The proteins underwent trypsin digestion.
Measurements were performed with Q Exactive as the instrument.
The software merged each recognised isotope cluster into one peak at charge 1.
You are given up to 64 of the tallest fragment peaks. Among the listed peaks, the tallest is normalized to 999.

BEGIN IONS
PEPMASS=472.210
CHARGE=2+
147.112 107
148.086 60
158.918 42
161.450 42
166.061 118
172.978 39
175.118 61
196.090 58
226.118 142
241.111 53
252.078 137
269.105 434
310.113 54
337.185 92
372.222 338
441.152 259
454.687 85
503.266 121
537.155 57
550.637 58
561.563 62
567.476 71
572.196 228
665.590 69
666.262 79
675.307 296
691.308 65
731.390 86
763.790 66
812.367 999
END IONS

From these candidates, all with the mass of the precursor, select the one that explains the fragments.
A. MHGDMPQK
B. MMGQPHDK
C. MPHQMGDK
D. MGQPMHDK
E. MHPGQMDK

A
Matched b and y ions: 8 for A, 2 for B, 2 for C, 2 for D and 4 for E.

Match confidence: 0.99
Peak annotations:
  147.11 y1
  226.12 int(PQ)
  241.11 a2
  269.11 b2
  310.11 int(HGD)
  372.22 y3
  441.15 b4
  503.27 y4
  572.20 b5
  675.31 y6
  812.37 y7